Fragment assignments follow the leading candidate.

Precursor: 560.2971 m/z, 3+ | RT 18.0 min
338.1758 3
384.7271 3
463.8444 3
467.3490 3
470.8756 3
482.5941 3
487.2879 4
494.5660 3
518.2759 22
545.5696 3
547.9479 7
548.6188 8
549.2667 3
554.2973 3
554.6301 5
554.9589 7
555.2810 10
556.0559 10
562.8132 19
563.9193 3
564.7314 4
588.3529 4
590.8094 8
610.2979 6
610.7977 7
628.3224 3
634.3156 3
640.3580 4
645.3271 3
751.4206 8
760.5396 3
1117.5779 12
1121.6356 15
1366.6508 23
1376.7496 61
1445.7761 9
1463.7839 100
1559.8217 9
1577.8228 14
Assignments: no assignments
Shortlist: unassigned
Measured neutral mass: 1677.869 Da

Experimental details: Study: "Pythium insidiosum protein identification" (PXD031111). The sample is from Pythium sp. PV So7. The study profiles the secreted/extracellular proteome (secretome) of the human and animal pathogenic oomycete Pythium insidiosum, strain Pi-S, a clinical isolate. Cell-free culture filtrates from cultures grown at ambient (25 °C) and body (37 °C) temperature were analysed in duplicate to find temperature-responsive secreted proteins. Conditions of this sample: strain: Pi-S; material: cell-free culture filtrate; medium: Sabouraud dextrose broth; time: 7 days; treatment: 37 °C (body temperature). The peptides result from digestion with trypsin. For these measurements the instrument was Bruker Daltonics micrOTOF series.